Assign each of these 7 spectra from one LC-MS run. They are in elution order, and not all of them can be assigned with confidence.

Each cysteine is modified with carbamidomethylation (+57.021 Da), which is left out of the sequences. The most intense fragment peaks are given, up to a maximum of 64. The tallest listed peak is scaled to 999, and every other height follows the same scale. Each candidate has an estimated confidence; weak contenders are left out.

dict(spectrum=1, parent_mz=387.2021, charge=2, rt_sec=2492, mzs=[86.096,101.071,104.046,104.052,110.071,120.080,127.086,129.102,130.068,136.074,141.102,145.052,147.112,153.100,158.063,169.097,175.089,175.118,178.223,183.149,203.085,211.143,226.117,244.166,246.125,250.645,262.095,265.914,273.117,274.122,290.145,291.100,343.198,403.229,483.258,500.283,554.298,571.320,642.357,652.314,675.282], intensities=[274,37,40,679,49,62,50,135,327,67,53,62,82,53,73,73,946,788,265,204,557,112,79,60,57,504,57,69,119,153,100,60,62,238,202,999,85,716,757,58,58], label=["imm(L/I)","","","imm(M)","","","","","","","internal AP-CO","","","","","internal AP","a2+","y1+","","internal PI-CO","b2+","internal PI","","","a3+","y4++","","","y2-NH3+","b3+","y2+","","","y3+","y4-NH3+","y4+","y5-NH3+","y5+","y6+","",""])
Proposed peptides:
1. MAAPIDR: 95%

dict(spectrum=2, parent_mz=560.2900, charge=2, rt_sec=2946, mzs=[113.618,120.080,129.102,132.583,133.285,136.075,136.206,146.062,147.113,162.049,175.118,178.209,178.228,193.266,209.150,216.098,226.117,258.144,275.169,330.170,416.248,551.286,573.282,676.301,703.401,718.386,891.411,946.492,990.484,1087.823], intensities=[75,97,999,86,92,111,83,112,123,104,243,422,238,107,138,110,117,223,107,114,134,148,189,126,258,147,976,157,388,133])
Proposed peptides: no reliable match

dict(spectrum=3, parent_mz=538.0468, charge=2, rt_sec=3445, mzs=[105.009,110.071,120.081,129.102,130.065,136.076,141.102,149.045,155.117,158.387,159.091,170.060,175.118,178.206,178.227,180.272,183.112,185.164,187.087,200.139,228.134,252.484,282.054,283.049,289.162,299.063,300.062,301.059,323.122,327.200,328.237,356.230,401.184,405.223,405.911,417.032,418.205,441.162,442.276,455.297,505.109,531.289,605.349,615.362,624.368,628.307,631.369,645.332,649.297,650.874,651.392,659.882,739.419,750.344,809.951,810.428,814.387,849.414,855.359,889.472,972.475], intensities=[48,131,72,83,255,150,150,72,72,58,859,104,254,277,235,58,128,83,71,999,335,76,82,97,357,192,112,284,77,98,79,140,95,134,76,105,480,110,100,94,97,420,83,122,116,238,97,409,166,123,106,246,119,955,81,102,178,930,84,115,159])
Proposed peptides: unknown

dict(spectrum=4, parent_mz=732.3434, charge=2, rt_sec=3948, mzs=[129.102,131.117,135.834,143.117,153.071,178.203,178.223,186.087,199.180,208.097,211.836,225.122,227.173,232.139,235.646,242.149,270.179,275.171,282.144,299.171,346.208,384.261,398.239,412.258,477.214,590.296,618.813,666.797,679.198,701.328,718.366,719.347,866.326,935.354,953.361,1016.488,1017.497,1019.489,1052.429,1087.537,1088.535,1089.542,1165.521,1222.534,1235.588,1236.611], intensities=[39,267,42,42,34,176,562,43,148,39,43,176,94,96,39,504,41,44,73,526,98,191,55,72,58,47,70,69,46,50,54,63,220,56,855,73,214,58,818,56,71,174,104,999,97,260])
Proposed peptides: no reliable match

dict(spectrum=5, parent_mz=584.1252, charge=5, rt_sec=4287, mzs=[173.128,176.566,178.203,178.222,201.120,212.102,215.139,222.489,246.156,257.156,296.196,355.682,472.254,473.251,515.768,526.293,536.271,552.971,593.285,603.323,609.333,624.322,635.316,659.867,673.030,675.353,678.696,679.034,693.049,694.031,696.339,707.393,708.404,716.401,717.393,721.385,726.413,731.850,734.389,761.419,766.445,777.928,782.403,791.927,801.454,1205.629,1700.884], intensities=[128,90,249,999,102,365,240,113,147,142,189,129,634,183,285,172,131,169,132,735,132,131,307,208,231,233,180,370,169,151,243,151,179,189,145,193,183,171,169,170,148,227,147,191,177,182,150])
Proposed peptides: unknown

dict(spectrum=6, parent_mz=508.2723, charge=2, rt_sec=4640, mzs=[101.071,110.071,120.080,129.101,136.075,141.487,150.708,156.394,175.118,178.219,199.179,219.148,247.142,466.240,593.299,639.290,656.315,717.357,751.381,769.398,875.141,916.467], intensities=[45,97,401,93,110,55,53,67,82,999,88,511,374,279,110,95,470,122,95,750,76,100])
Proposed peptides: none found

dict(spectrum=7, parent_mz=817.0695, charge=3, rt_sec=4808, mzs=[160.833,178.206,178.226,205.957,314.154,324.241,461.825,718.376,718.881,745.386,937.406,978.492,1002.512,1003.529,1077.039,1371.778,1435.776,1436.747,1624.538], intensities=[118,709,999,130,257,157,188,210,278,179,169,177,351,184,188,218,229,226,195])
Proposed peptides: none found

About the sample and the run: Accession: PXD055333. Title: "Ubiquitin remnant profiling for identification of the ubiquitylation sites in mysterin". The sample was obtained from Homo sapiens. Recorded for this sample: strain: HEK293T; material: cells; genotype: mysterin ATPase mutant (K2426A/K2775A) overexpression; extract: K-ε-GG ubiquitin remnant peptide enrichment. Protein cleavage by trypsin. Fragmentation was carried out by HCD, with Orbitrap Fusion Lumos as the instrument.